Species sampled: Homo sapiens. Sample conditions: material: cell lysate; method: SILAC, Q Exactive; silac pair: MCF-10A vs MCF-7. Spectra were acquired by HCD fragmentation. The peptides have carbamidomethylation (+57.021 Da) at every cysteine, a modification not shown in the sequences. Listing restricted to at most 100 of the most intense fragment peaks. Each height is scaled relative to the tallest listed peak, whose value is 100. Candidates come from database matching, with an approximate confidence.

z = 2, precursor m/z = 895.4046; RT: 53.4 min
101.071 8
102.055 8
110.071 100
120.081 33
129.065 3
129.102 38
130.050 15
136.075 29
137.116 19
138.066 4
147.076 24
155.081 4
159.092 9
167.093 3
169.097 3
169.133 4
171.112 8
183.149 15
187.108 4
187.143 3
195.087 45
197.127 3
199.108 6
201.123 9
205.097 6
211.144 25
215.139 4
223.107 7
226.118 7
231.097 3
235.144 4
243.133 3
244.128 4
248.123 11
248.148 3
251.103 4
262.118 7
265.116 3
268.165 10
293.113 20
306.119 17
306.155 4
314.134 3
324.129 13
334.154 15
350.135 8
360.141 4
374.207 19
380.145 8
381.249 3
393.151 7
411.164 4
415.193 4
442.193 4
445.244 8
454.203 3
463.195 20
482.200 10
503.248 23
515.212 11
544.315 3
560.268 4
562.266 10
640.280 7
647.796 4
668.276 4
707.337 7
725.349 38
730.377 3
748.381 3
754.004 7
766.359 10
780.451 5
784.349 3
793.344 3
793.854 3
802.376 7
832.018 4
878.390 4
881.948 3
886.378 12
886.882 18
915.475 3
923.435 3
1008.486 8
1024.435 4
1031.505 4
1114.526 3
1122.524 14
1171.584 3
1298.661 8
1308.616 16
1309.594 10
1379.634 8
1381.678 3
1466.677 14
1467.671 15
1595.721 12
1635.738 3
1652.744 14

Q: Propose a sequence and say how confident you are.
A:
1. HGESAWNLENRFSGW (99%)

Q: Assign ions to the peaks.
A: {"immonium E": 102.06, "immonium H": 110.07, "immonium F": 120.08, "immonium W": 159.09, "a2": 167.09, "b2": 195.09, "y1": 205.10, "y2": 262.12, "b3-H2O": 306.12, "b3": 324.13, "b4-H2O": 393.15, "b4": 411.16, "a5": 454.20, "b5": 482.20, "a6": 640.28, "b11++": 647.80, "b6": 668.28, "y6": 766.36, "b14-H2O++": 784.35, "b8-NH3": 878.39, "precursor-NH3++": 886.88, "y8": 1008.49, "b9": 1024.44, "y9": 1122.52, "y10": 1308.62, "y11": 1379.63, "y12": 1466.68, "y12 13C": 1467.67, "y13": 1595.72, "y14": 1652.74}

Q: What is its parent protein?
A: Phosphoglycerate mutase 1 (PGAM1, P18669), residues 11 to 25.

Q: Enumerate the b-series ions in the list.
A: b2, b3, b4, b5, b6, b9 and b11.